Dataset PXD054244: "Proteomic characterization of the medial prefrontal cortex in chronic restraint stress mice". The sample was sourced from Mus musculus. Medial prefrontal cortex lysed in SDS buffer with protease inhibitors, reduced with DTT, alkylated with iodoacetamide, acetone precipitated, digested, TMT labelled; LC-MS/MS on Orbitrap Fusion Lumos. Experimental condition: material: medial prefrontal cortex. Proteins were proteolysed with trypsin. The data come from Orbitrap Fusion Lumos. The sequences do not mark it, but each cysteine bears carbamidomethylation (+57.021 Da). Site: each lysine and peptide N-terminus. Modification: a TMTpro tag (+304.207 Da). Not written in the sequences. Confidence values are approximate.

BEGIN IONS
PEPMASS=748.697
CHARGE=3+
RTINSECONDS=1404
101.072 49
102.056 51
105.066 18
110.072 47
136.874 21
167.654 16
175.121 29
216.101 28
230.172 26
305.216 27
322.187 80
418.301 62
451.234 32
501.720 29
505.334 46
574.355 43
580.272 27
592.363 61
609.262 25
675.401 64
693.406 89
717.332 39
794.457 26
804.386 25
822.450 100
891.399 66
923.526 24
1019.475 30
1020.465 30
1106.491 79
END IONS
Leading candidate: LSSTETSQSQSSHEEFR
Probability: 99%
Next best: none close
Modified residues: only the fixed ones | Monoisotopic mass: 2243.0627 Da | Protein: Connector enhancer of kinase suppressor of ras 2 (Cnksr2, Q80YA9) | Location: 730-746 | Neutral mass: 2243.069 Da | Stretches of unproven order: T6-Q8, S9-Q10
Interpreted peaks: b5+ = 822.45, b4+ = 693.41, y2+ = 322.19, y9+ = 1106.49, y7+ = 891.40, b4-H2O+ = 675.40, b1+ = 418.30, b3+ = 592.36, immonium E = 102.06, immonium Q = 101.07, immonium H = 110.07, b2+ = 505.33, b3-H2O+ = 574.36, y5+ = 717.33, y3+ = 451.23, y8-NH3++ = 501.72, y1+ = 175.12, y4+ = 580.27, tag ion = 305.22, a5+ = 794.46, y10-NH3++ = 609.26